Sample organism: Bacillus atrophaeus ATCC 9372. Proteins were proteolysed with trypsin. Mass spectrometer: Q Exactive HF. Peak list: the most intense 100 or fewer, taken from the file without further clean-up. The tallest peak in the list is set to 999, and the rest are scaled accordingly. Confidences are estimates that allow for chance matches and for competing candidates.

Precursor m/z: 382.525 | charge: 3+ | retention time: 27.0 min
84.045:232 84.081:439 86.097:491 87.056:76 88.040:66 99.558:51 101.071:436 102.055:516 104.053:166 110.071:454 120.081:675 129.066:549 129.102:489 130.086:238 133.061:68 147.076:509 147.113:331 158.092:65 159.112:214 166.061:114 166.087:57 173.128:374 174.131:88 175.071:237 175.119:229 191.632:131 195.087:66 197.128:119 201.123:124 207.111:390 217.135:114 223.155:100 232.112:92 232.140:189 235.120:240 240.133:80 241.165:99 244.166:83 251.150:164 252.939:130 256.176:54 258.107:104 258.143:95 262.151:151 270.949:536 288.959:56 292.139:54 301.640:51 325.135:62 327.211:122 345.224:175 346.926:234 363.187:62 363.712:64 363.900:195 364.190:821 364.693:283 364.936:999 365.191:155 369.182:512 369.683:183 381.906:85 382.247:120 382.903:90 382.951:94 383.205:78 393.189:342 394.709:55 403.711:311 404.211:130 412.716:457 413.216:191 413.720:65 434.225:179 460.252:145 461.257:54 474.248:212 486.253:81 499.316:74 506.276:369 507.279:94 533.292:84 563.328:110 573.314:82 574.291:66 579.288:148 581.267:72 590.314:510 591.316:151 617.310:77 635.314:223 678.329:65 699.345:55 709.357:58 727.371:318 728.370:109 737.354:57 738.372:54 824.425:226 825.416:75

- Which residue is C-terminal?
  Lysine, i.e. K.

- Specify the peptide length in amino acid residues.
  It has 11 residues.

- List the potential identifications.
    SSFPHGVASEK, 0.99

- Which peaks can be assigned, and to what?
  imm(E-H2O) at 84.05; imm(K-NH3) at 84.08; imm(E) at 102.06; imm(H) at 110.07; imm(F) at 120.08; y1-H2O+ at 129.10; y1-NH3+ at 130.09; a2+ at 147.08; y1+ at 147.11; b2+ at 175.07; y2-H2O+ at 258.14; internal-PHG at 292.14; y3+ at 363.19; y7++ at 364.19; y7++ 13C at 364.69; internal-HGVA at 365.19; y8-H2O++ at 403.71; y8-H2O++ 13C at 404.21; y8++ at 412.72; y8++ 13C at 413.22; y8++ 13C2 at 413.72; y4+ at 434.23; y9++ at 486.25; y5+ at 533.29; y6+ at 590.31; y6+ 13C at 591.32; y7-H2O+ at 709.36; y7+ at 727.37; y7+ 13C at 728.37; y8+ at 824.43
Probably mixed in: GAEIMSR/2 at m/z 382.19, with b2+ at 129.07; y1+ at 175.12; b3+ at 258.11; y2+ at 262.15; y3+ at 393.19; y4+ at 506.28; y5+ at 635.31